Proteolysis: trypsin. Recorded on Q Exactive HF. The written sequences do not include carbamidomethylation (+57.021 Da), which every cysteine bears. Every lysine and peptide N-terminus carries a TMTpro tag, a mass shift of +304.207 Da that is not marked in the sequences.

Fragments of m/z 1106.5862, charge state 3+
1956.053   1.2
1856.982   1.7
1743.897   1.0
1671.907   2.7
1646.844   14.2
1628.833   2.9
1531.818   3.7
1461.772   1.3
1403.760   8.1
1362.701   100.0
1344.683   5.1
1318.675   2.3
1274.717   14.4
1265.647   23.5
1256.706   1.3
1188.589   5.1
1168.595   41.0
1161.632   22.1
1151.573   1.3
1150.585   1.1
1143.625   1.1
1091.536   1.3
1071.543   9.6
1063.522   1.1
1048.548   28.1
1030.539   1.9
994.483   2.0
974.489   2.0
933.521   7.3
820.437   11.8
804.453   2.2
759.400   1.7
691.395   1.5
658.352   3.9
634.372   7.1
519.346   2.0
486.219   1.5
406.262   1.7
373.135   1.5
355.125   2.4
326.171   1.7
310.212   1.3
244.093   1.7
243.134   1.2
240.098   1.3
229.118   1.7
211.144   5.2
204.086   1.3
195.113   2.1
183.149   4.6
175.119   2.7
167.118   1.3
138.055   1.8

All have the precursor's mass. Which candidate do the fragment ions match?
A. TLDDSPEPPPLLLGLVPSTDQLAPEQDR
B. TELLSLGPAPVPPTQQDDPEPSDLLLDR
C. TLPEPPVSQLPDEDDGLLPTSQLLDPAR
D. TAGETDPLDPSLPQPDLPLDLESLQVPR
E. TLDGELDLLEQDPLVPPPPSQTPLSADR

Choose E, TLDGELDLLEQDPLVPPPPSQTPLSADR.

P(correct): 99%
Annotation: y13 = 1362.701 | y11 = 1168.595 | b7 = 1048.548 | y12 = 1265.647 | b8 = 1161.632 | b9 = 1274.717 | b12 = 1646.844 | b5 = 820.437 | y10 = 1071.543 | b10 = 1403.760 | b6 = 933.521 | b3 = 634.372 | internal PL = 211.144 | y13-18 = 1344.683 | internal PL-28 = 183.149 | y6 = 658.352 | b11 = 1531.818 | b12-18 = 1628.833 | y1 = 175.119 | y16 = 1671.907 | internal EQD-18 = 355.125 | internal PP = 195.113 | b2 = 519.346 | y9 = 974.489 | b7-18 = 1030.539 | y7 = 759.400 | b1 = 406.262 | internal LD = 229.118 | internal DPL = 326.171 | b14 = 1856.982 | internal QD = 244.093 | internal EQD = 373.135 | internal LEQD = 486.219 | b4 = 691.395 | internal PLV = 310.212 | y14 = 1461.772 | y11-17 = 1151.573 | internal PP-28 = 167.118 | b9-18 = 1256.706 | b15 = 1956.053 | internal EL = 243.134 | b8-18 = 1143.625 | y11-18 = 1150.585 | b13 = 1743.897